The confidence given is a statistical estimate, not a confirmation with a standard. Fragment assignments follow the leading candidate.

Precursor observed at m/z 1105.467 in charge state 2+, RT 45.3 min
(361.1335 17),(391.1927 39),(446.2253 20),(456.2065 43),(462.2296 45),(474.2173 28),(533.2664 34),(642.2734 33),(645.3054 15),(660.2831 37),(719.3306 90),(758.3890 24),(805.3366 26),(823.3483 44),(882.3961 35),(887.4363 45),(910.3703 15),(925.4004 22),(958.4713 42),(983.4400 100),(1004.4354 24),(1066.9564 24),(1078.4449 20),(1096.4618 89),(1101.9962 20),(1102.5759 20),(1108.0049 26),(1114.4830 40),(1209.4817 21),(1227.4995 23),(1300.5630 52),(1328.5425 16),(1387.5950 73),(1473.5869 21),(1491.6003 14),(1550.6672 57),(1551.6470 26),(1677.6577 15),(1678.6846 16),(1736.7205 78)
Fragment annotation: y3 +SER at 391.1927 | y4 +A at 462.2296 | y5 +A at 533.2664 | y7 +GE at 719.3306 | y8 +Y at 882.3961 | y9 +T at 983.4400 | y10 +M at 1114.4830 | y11 +W at 1300.5630 | y12 +S at 1387.5950 | y13 +Y at 1550.6672 | y15 +GE at 1736.7205 | y16^2 +I at 925.4004 | y18^2 +GT at 1004.4354 | b4 at 361.1335 | b5 +I at 474.2173 | b7 +GE at 660.2831 | b8 +Y at 823.3483 | b9 +S at 910.3703 | b10 +W at 1096.4618 | b11 +M at 1227.4995 | b12 +T at 1328.5425 | b13 +Y at 1491.6003 | b15 +GE at 1677.6577 | b5-18 at 456.2065 | b7-18 at 642.2734 | b8-18 at 805.3366 | b10-18 at 1078.4449 | b11-18 at 1209.4817 | b13-18 at 1473.5869 | a5 at 446.2253
Potential peptides:
1. SDGTIGEYSWMTYGEAASER, probability 0.99
Calculated mass: 2208.9270 Da | Matched intensity: 82% | Cleavages seen: 13 of 19 | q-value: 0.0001 | Measured neutral mass: 2208.919 Da | Residues whose order the peaks leave open: S1-D2, G3-T4, G6-E7, G14-E15, S18-R20

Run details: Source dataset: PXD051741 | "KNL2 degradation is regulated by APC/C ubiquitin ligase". Origin (species): Arabidopsis thaliana. Sample details: extract: IgG bead affinity purification, in-gel tryptic digest. The digesting enzyme was trypsin. Instrument for these spectra: maXis.